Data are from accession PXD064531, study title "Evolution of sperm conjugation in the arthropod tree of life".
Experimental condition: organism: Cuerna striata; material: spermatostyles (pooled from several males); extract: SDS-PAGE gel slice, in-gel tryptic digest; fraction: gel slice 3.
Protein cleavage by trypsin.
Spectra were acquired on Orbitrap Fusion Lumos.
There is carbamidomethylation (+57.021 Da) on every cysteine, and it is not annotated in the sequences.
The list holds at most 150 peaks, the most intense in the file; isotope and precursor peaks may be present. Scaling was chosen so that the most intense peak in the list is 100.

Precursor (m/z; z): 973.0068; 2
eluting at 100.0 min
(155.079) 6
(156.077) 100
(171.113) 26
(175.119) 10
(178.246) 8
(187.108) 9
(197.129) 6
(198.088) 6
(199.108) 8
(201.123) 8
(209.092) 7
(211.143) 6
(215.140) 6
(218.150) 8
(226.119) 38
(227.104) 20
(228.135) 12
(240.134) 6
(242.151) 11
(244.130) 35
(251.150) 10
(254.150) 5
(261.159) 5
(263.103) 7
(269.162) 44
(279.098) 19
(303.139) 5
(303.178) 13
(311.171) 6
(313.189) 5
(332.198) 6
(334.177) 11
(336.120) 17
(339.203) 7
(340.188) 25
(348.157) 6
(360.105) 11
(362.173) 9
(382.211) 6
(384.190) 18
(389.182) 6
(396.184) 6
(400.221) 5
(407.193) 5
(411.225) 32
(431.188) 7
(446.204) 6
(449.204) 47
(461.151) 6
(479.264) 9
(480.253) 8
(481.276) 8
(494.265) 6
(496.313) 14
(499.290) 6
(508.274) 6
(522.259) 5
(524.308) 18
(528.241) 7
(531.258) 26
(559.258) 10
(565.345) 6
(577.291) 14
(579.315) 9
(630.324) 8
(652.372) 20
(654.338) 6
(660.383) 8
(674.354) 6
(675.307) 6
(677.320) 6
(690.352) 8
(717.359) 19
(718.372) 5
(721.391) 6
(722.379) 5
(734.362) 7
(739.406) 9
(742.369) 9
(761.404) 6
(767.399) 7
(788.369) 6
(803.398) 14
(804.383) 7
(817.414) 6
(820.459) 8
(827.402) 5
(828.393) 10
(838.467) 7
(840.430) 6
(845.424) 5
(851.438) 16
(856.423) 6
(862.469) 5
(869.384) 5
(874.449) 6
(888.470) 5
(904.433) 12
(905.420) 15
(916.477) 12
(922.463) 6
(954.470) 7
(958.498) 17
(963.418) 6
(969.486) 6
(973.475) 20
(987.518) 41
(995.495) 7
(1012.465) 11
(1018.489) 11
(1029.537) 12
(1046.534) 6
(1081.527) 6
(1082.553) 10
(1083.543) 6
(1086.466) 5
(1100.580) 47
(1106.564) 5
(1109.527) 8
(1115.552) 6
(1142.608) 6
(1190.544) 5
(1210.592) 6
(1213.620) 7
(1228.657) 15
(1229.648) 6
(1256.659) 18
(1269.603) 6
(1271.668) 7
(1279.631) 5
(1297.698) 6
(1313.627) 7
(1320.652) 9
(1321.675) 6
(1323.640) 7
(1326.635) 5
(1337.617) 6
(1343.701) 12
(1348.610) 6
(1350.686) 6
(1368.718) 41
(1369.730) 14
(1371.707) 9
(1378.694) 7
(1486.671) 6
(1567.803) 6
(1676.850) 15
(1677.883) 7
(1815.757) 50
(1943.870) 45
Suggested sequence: LGYDKPELALQSVFDIH
Certainty: secure
Modifications: none | Theoretical neutral mass: 1943.9993 Da | Precursor error: -0.1 ppm | Share of listed intensity explained: 39% | Backbone bonds with an ion: 15 of 16 | Precursor neutral mass: 1943.999 Da
Annotated peaks: 156.077 y1, 171.113 b2, 251.150 y2-H2O, 269.162 y2, 313.189 internal ALQ, 334.177 b3, 336.120 internal GYD, 340.188 internal PEL, 362.173 internal VFD, 384.190 y3, 400.221 internal ALQS, 407.193 internal YDK, 411.225 internal PELA, 431.188 b4-H2O, 449.204 b4, 494.265 b9++, 524.308 internal PELAL, 531.258 y4, 577.291 b5, 630.324 y5, 674.354 b6, 717.359 y6, 803.398 b7, 827.402 y7-H2O, 828.393 y7-NH3, 845.424 y7, 916.477 b8, 958.498 y8, 987.518 b9, 1029.537 y9, 1142.608 y10, 1228.657 b11, 1271.668 y11, 1297.698 b12-H2O, 1368.718 y12, 1369.730 y12 isotope, 1676.850 b15